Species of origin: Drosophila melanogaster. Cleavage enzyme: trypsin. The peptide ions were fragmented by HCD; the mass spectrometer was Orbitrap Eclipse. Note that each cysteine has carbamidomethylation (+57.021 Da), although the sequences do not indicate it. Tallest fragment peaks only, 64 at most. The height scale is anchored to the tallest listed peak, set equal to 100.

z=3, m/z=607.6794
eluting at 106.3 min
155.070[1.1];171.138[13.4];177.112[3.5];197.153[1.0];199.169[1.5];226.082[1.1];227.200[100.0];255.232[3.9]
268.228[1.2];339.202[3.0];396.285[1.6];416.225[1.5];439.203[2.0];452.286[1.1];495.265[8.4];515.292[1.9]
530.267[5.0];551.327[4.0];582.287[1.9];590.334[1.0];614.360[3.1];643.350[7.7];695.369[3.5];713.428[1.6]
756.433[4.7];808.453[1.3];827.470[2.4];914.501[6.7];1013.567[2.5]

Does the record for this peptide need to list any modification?
No.

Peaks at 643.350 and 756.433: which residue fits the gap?
Subtraction gives 113.083, which matches the residue mass of leucine or isoleucine (L/I) (113.084).

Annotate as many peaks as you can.
416.225 y4; 530.267 y5; 643.350 y6; 756.433 y7; 827.470 y8; 914.501 y9; 1013.567 y10; 582.287 b5; 695.369 b6; 808.453 b7; 226.082 b2-H2O

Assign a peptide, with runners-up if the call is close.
{"ENPLQILVSAIINSGPR": 0.99}

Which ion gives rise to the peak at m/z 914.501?
For m/z 914.501, the assignment is y9: the last 9 residues (SAIINSGPR), charge 1+.

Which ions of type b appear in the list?
b5, b6 and b7.

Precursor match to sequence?
Calculation gives m/z 607.6791, hence an error of +0.4 ppm.

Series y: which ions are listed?
y4, y5, y6, y7, y8, y9 and y10.